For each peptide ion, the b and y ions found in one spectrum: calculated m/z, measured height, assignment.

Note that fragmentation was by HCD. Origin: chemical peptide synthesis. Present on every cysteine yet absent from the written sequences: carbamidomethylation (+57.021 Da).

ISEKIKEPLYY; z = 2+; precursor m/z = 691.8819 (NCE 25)
  182.081	14 (y(1))
  201.123	12 (b(2))
  330.166	3 (b(3))
  345.145	55 (y(2))
  458.261	10 (b(4))
  463.271	4 (b(8)++)
  519.813	18 (b(9)++)
  527.303	4 (y(8)++)
  555.281	25 (y(4))
  571.345	20 (b(5))
  591.824	10 (y(9)++)
  601.345	100 (b(10)++)
  635.340	34 (y(10)++)
  684.324	8 (y(5))
  699.440	7 (b(6))
  812.419	19 (y(6))
  828.483	25 (b(7))
  925.503	30 (y(7))
  1038.619	46 (b(9))
  1053.598	10 (y(8))
  1182.641	7 (y(9))
  1201.683	10 (b(10))
  1269.672	6 (y(10))

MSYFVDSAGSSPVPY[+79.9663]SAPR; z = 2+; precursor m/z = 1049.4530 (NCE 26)
  175.119	9 (y(1))
  272.172	11 (y(2))
  343.209	6 (y(3))
  382.143	10 (b(3))
  430.241	7 (y(4))
  529.212	10 (b(4))
  628.280	6 (b(5))
  673.271	2 (y(5))
  743.307	6 (b(6))
  770.323	100 (y(6))
  830.339	5 (b(7))
  858.885	1 (y(16)++)
  869.392	4 (y(7))
  901.376	8 (b(8))
  940.417	4 (y(17)++)
  958.398	5 (b(9))
  966.444	63 (y(8))
  1045.430	4 (b(10))
  1053.476	33 (y(9))
  1132.462	5 (b(11))
  1140.509	16 (y(10))
  1197.530	55 (y(11))
  1268.567	17 (y(12))
  1328.583	9 (b(13))
  1355.599	13 (y(13))
  1470.626	24 (y(14))
  1569.694	8 (y(15))

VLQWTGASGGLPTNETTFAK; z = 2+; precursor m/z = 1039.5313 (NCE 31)
  147.113	8 (y(1))
  213.160	19 (b(2))
  218.150	10 (y(2))
  341.218	46 (b(3))
  365.218	8 (y(3))
  466.266	12 (y(4))
  527.298	7 (b(4))
  567.314	16 (y(5))
  628.345	7 (b(5))
  685.367	2 (b(6))
  696.356	7 (y(6))
  756.404	5 (b(7))
  810.399	9 (y(7))
  843.436	3 (b(8))
  911.447	5 (y(8))
  957.479	3 (b(10))
  1008.500	100 (y(9))
  1121.584	8 (y(10))
  1178.605	13 (y(11))
  1235.627	28 (y(12))
  1322.659	28 (y(13))
  1393.696	9 (y(14))
  1450.717	33 (y(15))
  1551.765	21 (y(16))
  1737.844	9 (y(17))

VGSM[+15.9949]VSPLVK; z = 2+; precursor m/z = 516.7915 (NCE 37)
  147.113	59 (y(1))
  157.097	39 (b(2))
  244.129	18 (b(3))
  246.181	45 (y(2))
  359.265	8 (y(3))
  391.165	14 (b(4))
  395.231	15 (y(7)++)
  438.747	6 (y(8)++)
  456.318	100 (y(4))
  467.257	2 (y(9)++)
  490.233	4 (b(5))
  543.350	99 (y(5))
  577.265	4 (b(6))
  642.419	93 (y(6))
  674.318	3 (b(7))
  787.402	8 (b(8))
  789.454	16 (y(7))
  876.486	10 (y(8))
  933.507	36 (y(9))

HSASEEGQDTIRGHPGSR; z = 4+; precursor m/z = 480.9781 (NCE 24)
  208.616	92 (y(4)++)
  225.098	19 (b(2))
  256.609	2 (b(5)++)
  296.135	6 (b(3))
  319.172	10 (y(3))
  321.130	11 (b(6)++)
  327.518	8 (y(9)+++)
  349.641	10 (b(7)++)
  365.860	4 (y(10)+++)
  383.167	11 (b(4))
  383.707	2 (y(7)++)
  408.546	9 (y(11)+++)
  413.670	2 (b(8)++)
  416.225	39 (y(4))
  427.553	36 (y(12)+++)
  440.249	10 (y(8)++)
  470.568	12 (y(13)+++)
  490.773	31 (y(9)++)
  502.562	28 (b(14)+++)
  512.210	44 (b(5))
  513.582	2 (y(14)+++)
  542.592	10 (y(15)+++)
  548.286	100 (y(10)++)
  566.271	19 (y(16)+++)
  595.282	16 (y(17)+++)
  612.316	27 (y(11)++)
  640.826	57 (y(12)++)
  641.253	18 (b(6))
  684.811	7 (b(13)++)
  698.274	11 (b(7))
  705.348	19 (y(13)++)
  753.340	47 (b(14)++)
  769.869	6 (y(14)++)
  813.385	10 (y(15)++)
  941.360	2 (b(9))

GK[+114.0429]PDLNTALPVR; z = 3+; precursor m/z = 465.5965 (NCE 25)
  175.119	11 (y(1))
  186.124	15 (y(3)++)
  242.666	4 (y(4)++)
  274.187	62 (y(2))
  300.167	38 (b(2))
  328.708	2 (y(6)++)
  370.190	6 (b(6)++)
  371.240	100 (y(3))
  420.714	13 (b(7)++)
  484.324	75 (y(4))
  512.246	5 (b(4))
  548.311	17 (y(10)++)
  555.361	53 (y(5))
  561.301	11 (b(10)++)
  625.330	17 (b(5))
  656.409	26 (y(6))
  739.373	20 (b(6))
  770.452	4 (y(7))
  840.421	7 (b(7))
  883.536	4 (y(8))
  911.458	11 (b(8))

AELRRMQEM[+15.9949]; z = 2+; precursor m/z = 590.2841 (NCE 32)
  166.053	21 (y(1))
  201.087	29 (b(2))
  295.096	4 (y(2))
  313.690	6 (b(5)++)
  379.211	12 (b(6)++)
  423.154	4 (y(3))
  433.702	4 (y(6)++)
  443.240	12 (b(7)++)
  470.272	8 (b(4))
  490.244	100 (y(7)++)
  507.761	54 (b(8)++)
  710.296	5 (y(5))
  757.414	4 (b(6))
  1014.515	5 (b(8))

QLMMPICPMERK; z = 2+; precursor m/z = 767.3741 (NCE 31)
  147.113	2 (y(1))
  242.150	29 (b(2))
  303.214	4 (y(2))
  373.190	35 (b(3))
  410.694	2 (y(6)++)
  504.231	3 (b(4))
  515.762	20 (y(8)++)
  581.282	7 (y(9)++)
  646.803	3 (y(10)++)
  660.350	16 (y(5))
  694.321	4 (b(11)++)
  703.345	2 (y(11)++)
  820.380	17 (y(6))
  933.464	6 (y(7))
  1030.517	100 (y(8))
  1161.558	24 (y(9))
  1292.598	27 (y(10))
  1405.682	2 (y(11))

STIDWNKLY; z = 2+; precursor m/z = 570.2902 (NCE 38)
  182.081	83 (y(1))
  189.087	100 (b(2))
  295.165	16 (y(2))
  302.171	3 (b(3))
  417.198	24 (b(4))
  423.260	39 (y(3))
  537.303	13 (y(4))
  603.277	6 (b(5))
  717.320	3 (b(6))
  723.382	9 (y(5))
  838.409	14 (y(6))
  845.415	1 (b(7))
  951.493	3 (y(7))
  958.499	7 (b(8))

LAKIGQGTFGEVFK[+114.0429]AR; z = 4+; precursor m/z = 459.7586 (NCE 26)
  175.119	5 (y(1))
  185.128	9 (b(2))
  244.651	4 (y(3)++)
  246.156	28 (y(2))
  306.197	1 (b(6)++)
  313.223	4 (b(3))
  318.185	34 (y(4)++)
  367.719	15 (y(5)++)
  385.232	2 (b(8)++)
  390.208	3 (y(9)+++)
  426.307	4 (b(4))
  432.240	1 (y(6)++)
  458.766	2 (b(9)++)
  460.751	5 (y(7)++)
  483.329	2 (b(5))
  487.277	5 (b(10)++)
  488.294	62 (y(3))
  530.959	1 (b(14)+++)
  534.285	10 (y(8)++)
  551.302	5 (y(14)+++)
  551.798	17 (b(11)++)
  574.981	16 (y(15)+++)
  584.809	1 (y(9)++)
  601.332	3 (b(12)++)
  611.388	3 (b(6))
  613.320	5 (y(10)++)
  635.362	100 (y(4))
  705.860	3 (y(12)++)
  734.431	21 (y(5))
  762.402	5 (y(13)++)
  769.457	5 (b(8))
  863.473	4 (y(6))
  916.525	2 (b(9))
  920.495	8 (y(7))
  973.547	3 (b(10))
  1102.589	6 (b(11))

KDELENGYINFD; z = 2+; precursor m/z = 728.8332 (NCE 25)
  134.045	2 (y(1))
  244.129	5 (b(2))
  281.113	100 (y(2))
  373.172	7 (b(3))
  393.685	3 (b(7)++)
  395.156	45 (y(3))
  475.217	9 (b(8)++)
  486.256	14 (b(4))
  508.240	14 (y(4))
  531.759	10 (b(9)++)
  588.780	23 (b(10)++)
  615.298	26 (b(5))
  662.314	72 (b(11)++)
  671.304	3 (y(5))
  729.341	24 (b(6))
  786.363	16 (b(7))
  842.368	8 (y(7))
  949.426	75 (b(8))
  971.411	2 (y(8))
  1062.510	91 (b(9))
  1176.553	88 (b(10))

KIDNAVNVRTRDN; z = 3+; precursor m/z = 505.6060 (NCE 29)
  242.186	4 (b(2))
  357.213	5 (b(3))
  487.262	3 (y(8)++)
  522.781	5 (y(9)++)
  542.293	2 (b(5))
  579.802	28 (y(10)++)
  637.316	100 (y(11)++)
  693.858	78 (y(12)++)

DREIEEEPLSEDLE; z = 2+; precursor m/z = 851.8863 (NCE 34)
  148.060	36 (y(1))
  261.145	32 (y(2))
  272.135	4 (b(2))
  401.178	6 (b(3))
  451.199	6 (b(7)++)
  499.725	7 (b(8)++)
  514.262	15 (b(4))
  556.267	2 (b(9)++)
  592.246	4 (y(5))
  599.783	5 (b(10)++)
  643.305	17 (b(5))
  772.347	28 (b(6))
  778.360	2 (b(13)++)
  802.383	15 (y(7))
  901.390	100 (b(7))
  998.443	3 (b(8))
  1111.527	29 (b(9))
  1198.559	7 (b(10))
  1327.601	6 (b(11))
  1442.628	19 (b(12))